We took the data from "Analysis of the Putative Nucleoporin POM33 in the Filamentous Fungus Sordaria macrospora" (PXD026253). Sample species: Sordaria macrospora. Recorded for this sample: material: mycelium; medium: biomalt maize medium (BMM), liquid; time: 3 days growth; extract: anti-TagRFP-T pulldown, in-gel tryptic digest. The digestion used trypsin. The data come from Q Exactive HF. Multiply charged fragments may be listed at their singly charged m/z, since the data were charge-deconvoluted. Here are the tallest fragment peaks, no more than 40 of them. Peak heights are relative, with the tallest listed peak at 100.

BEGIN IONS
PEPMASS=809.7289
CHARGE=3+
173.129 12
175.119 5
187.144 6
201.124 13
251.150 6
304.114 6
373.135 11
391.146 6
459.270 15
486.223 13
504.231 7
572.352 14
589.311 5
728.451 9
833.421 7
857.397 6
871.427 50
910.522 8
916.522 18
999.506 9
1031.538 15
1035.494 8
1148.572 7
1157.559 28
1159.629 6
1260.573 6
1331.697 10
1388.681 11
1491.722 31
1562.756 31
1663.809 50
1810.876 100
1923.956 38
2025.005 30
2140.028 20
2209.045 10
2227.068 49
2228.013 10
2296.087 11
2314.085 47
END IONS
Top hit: ISSDTIFTAC[Carbamidomethyl]GDKDSTGVIGINR (confident, 99%)
Modified residues: carbamidomethylation on C10 | Chemical formula: C101H167N29O38S | Calculated mass: 2426.1748 Da | Protein: Clathrin heavy chain (SMACR_05963, A0A8S8ZQY1) | Order taken from the database: G11-D12, S15-T16, G17-V18, G20-N22
Peak assignments: 1810.876 = y_17 | 1663.809 = y_16 | 2227.068 = y_21 | 2314.085 = y_22 | 1923.956 = y_18 | 1491.722 = y_14 | 1562.756 = y_15 | 2025.005 = y_19 | 1157.559 = y_22^2 | 2140.028 = y_20 | 916.522 = y_9 | 1031.538 = y_10 | 459.270 = y_4 | 572.352 = y_5 | 201.124 = b_2 | 486.223 = b_5-18 | 173.129 = a_2 | 2296.087 = y_22-18 | 1331.697 = y_13 | 2209.045 = y_21-18 | 728.451 = y_7 | 504.231 = b_5 | 391.146 = int. SSDT | 1159.629 = y_11 | 304.114 = int. SDT | 175.119 = y_1